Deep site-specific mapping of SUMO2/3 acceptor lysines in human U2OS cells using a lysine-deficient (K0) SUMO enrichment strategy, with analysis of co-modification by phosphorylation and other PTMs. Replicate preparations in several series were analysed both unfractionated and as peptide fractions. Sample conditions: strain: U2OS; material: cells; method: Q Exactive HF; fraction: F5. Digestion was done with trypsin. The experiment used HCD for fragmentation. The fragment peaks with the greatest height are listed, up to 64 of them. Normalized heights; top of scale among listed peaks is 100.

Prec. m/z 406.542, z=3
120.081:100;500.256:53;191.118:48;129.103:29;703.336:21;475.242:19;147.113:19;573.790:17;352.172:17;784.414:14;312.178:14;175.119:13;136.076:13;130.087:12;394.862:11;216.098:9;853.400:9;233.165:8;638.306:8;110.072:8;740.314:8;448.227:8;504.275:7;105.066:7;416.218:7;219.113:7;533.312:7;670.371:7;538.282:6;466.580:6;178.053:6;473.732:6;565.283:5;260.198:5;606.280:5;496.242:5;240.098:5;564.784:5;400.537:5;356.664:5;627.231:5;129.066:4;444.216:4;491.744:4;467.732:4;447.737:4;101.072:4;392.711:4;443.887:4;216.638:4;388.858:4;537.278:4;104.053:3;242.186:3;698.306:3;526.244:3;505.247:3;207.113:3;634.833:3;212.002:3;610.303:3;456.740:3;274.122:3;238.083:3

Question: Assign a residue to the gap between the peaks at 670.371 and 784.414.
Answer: The gap amounts to 114.043; the matching residue is asparagine (N) at residue mass 114.043.

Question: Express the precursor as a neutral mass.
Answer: 1216.604 Da; that is (m/z − 1.00728) times 3.

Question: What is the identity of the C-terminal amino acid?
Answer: K, lysine.

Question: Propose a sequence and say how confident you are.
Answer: AFSQNHC(cam)LIK (prob. 99%)

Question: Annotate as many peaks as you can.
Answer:
101.072	imm(Q)
110.072	imm(H)
120.081	imm(F)
129.103	y1-H2O+
130.087	y1-NH3+
147.113	y1+
191.118	a2+
216.098	SQ internal
219.113	b2+
242.186	y2-H2O+
260.198	y2+
274.122	C(cam)L internal
392.711	y6++
400.537	prec-H2O+++
448.227	y7-NH3++
456.740	y7++
491.744	y8-NH3++
500.256	y8++
533.312	y4+
564.784	y9-H2O++
565.283	y9-H2O++ 13C
573.790	y9++
670.371	y5+
784.414	y6+

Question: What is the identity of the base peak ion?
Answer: Identity of m/z 120.081: imm(F) - the immonium ion of phenylalanine.